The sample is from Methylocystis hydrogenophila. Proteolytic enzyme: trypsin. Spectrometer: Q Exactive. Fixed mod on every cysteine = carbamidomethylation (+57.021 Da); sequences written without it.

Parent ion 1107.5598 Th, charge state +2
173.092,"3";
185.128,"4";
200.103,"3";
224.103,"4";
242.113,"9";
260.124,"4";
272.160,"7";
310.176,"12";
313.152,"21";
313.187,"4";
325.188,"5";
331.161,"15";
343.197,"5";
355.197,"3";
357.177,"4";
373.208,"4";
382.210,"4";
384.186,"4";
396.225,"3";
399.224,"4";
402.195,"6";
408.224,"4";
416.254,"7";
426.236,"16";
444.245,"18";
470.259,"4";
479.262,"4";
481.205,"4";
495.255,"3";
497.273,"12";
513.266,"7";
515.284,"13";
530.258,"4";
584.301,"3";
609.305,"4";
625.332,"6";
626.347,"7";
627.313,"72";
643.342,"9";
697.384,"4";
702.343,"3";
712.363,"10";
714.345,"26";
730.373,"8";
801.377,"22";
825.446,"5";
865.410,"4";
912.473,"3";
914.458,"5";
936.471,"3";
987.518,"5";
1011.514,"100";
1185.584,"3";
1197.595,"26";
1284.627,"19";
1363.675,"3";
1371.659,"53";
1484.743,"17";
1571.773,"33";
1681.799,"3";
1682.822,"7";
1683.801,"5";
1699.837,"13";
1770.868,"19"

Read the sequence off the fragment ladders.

The neutral mass of the precursor (m/z 1107.5598, 2+) is 2213.105 Da.

Series: y; read from: C-terminus; start: water plus a proton (19.018):
y2 310.176: +291.158 = a gap that could be K + Y
y4 530.258: +220.082 = a gap that could be G + Y
y5 627.313: +97.055 = P
y6 714.345: +87.032 = S
y7 801.377: +87.032 = S
y8 914.458: +113.081 = L/I
y9 1011.514: +97.056 = P
y10 1197.595: +186.081 = W
y11 1284.627: +87.032 = S
y12 1371.659: +87.032 = S
y13 1484.743: +113.084 = L/I
y14 1571.773: +87.030 = S
y15 1699.837: +128.064 = Q
y16 1770.868: +71.031 = A
Beyond the last y ion, up to the whole peptide (MH+): 443.24 = residues not identified by this step

Take a proton (1.007) as the start and read the b series from the N-terminus:
b2 173.092: +172.085 = a gap that could be A + T
b3 260.124: +87.032 = S
b4 331.161: +71.037 = A
b5 444.245: +113.084 = L/I
b6 515.284: +71.039 = A
b7 643.342: +128.058 = Q
b8 730.373: +87.031 = S

Combined: [gap 172.085]SALAQSLSSWPLSSP[gap 220.082][gap 291.158]. These steps give only the mass of each gap. Read L as L or I.

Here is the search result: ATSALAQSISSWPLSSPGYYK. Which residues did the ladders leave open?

172.085 Da is AT, whose residues add up to 172.085.
220.082 Da is GY, whose residues add up to 220.085.
291.158 Da is YK, whose residues add up to 291.158.
Calculated mass 2213.100 Da; observed 2213.105 Da.

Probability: 99%
Fragment annotation:
ion	m/z
y2 +YK	310.176
y4 +GY	530.258
y5 +P	627.313
y6 +S	714.345
y7 +S	801.377
y8 +L	914.458
y9 +P	1011.514
y10 +W	1197.595
y11 +S	1284.627
y12 +S	1371.659
y13 +I	1484.743
y14 +S	1571.773
y15 +Q	1699.837
y16 +A	1770.868
b2 +AT	173.092
b3 +S	260.124
b4 +A	331.161
b5 +L	444.245
b6 +A	515.284
b7 +Q	643.342
b8 +S	730.373
b3-H2O	242.113
b4-H2O	313.152
b5-H2O	426.236
b6-H2O	497.273
b7-H2O	625.332
b8-H2O	712.363
b9-H2O	825.446
b10-H2O	912.473
b12-H2O	1185.584
internal-AL	185.128
internal-AQ	200.103
internal-SAL	272.160
internal-LAQ	313.187
internal-SALA	343.197
internal-TSAL	373.208
internal-PGYY	481.205